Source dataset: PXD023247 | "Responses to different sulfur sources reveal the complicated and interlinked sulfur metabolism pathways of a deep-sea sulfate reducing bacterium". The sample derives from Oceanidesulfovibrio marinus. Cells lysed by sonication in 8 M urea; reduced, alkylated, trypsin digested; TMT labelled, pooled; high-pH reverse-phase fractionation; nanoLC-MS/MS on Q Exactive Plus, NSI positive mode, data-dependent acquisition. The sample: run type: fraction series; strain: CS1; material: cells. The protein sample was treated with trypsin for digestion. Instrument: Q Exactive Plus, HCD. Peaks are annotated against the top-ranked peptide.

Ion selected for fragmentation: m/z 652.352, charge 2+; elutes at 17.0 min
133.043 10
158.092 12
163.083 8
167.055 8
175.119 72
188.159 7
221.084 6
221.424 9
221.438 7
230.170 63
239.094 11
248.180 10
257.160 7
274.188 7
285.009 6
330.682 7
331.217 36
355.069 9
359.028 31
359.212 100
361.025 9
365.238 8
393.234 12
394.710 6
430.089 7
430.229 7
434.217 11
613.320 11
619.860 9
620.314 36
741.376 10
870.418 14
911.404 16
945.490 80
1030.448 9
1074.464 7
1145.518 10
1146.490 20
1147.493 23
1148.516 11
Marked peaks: 359.21 [b1], 945.49 [y9], 175.12 [y1], 230.17 [whole tag], 331.22 [a1], 158.09 [y1-NH3]
First choice: (+229.16)-EPGFQAQAAR - weak
Precursor neutral mass: 1302.689 Da
Looks chimeric with: (+229.16)-YGYQEC(+57.02)VR (2+, m/z 652.32): 274.19 [y2], 434.22 [y3], 613.32 [b3], 741.38 [b4], 870.42 [b5], 911.40 [y7], 1030.45 [b6]